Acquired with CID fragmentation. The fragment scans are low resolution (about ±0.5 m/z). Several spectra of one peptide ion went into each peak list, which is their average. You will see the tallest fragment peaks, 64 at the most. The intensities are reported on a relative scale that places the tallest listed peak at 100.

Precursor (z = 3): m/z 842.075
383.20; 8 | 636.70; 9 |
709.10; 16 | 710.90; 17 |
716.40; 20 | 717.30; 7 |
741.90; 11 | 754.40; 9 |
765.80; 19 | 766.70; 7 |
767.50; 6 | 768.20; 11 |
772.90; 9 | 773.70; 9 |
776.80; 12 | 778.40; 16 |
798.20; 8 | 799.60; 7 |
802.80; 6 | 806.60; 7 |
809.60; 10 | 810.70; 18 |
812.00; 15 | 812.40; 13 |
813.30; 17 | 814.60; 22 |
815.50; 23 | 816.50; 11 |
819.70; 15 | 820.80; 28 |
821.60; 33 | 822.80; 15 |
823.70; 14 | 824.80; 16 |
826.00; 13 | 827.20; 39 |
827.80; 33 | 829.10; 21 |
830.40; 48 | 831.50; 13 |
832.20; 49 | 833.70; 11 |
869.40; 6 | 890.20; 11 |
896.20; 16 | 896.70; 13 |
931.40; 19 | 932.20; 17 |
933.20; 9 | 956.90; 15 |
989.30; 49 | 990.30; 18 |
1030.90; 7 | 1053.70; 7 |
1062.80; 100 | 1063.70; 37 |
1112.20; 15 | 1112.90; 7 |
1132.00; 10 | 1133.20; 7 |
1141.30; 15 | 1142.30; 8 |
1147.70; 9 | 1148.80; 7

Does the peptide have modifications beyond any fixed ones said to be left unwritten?
Yes, as follows: oxidation on M9 and carbamidomethylation on C11.

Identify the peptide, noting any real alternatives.
ETAVFDAVM[Oxidation]IC[Carbamidomethyl]SGHHVYPHLPK
Probability correct: 0.99

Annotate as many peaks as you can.
b4-18 at 383.20, y11(2+) at 636.70, y12(2+) or b7-18 at 716.40, y19(3+) at 741.90, y6 at 754.40, b14(2+) at 768.20, y13(2+) at 772.90, y15(2+) at 896.20, y16(2+) at 931.40, y17(2+) at 989.30, y18-18(2+) at 1053.70, y18(2+) at 1062.80, y19(2+) at 1112.20, b20(2+) at 1141.30, y20(2+) at 1147.70

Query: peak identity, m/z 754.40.
The m/z 754.40 peak is y6, meaning the last 6 residues (YPHLPK), charge 1+.

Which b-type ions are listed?
b14 and b20.